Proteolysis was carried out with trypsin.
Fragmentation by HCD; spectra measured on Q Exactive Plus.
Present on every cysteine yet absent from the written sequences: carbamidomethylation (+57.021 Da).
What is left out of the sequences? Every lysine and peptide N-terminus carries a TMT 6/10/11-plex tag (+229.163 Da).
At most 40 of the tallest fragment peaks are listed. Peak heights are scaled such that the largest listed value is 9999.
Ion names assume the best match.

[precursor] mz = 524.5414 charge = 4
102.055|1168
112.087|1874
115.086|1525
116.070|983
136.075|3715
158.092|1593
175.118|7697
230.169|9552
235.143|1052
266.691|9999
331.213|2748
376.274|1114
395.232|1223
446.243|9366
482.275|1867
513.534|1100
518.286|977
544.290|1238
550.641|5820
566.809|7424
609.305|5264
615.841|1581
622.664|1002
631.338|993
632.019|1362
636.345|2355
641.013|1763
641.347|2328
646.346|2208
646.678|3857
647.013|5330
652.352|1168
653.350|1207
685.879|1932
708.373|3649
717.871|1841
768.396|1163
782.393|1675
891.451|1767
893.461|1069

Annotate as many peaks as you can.
266.691 (y2++), 230.169 (cleaved tag), 446.243 (b2), 175.118 (y1), 566.809 (y8++), 550.641 (y12+++), 609.305 (b3), 136.075 (imm(Y)), 708.373 (b4), 331.213 (b1), 636.345 (y9-NH3++), 641.347 (b13+++ M+1), 685.879 (y10-NH3++), 112.087 (imm(R-NH3)), 482.275 (b6++), 717.871 (b11++), 641.013 (b13+++), 782.393 (b12++), 158.092 (y1-NH3), 615.841 (b9-H2O++), 653.350 (b10++), 102.055 (imm(E)), 518.286 (y7++)

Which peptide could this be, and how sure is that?
TDYVVRPSTGEEKR, 99%